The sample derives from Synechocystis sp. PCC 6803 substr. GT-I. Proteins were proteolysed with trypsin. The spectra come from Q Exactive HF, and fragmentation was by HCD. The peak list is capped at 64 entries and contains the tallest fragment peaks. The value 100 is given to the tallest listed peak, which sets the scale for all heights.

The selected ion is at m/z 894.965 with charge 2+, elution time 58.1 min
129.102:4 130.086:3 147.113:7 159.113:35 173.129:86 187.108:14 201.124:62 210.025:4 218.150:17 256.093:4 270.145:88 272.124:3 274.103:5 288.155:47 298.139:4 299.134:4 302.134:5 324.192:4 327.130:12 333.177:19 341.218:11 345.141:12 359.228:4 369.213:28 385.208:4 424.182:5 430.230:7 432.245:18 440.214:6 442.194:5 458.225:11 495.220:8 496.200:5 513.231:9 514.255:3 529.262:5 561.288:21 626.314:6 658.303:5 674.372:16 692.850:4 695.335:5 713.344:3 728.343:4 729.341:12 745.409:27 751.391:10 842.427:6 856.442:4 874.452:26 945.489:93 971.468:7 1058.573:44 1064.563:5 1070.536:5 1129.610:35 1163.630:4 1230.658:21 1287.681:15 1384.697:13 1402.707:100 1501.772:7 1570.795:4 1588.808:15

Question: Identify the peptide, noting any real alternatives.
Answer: SISVN(deam)GTAIAEALEVDAK (secure)

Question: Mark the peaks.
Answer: y1 147.11 | y2 218.15 | y3 333.18 | y4 432.25 | y5 561.29 | y6 674.37 | y7 745.41 | y8 874.45 | y9 945.49 | y10 1058.57 | y11 1129.61 | y12 1230.66 | y13 1287.68 | y14 1402.71 | y15 1501.77 | y15(2+) 751.39 | y16 1588.81 | b2 201.12 | b3 288.16 | y1-H2O 129.10 | y1-NH3 130.09 | y8-H2O 856.44 | y14-H2O 1384.70 | y14-H2O(2+) 692.85 | y16-H2O 1570.80 | b3-H2O 270.15 | b4-H2O 369.21 | b8-H2O 713.34 | a2 173.13 | internal SV-CO 159.11 | internal SV 187.11 | internal N(deam)GT-H2O 256.09 | internal VN(deam)G 272.12 | internal N(deam)GT 274.10 | internal SVN(deam) 302.13 | internal N(deam)GTA 345.14 | internal AIAE 385.21

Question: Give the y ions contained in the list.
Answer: y1, y2, y3, y4, y5, y6, y7, y8, y9, y10, y11, y12, y13, y14, y15 and y16.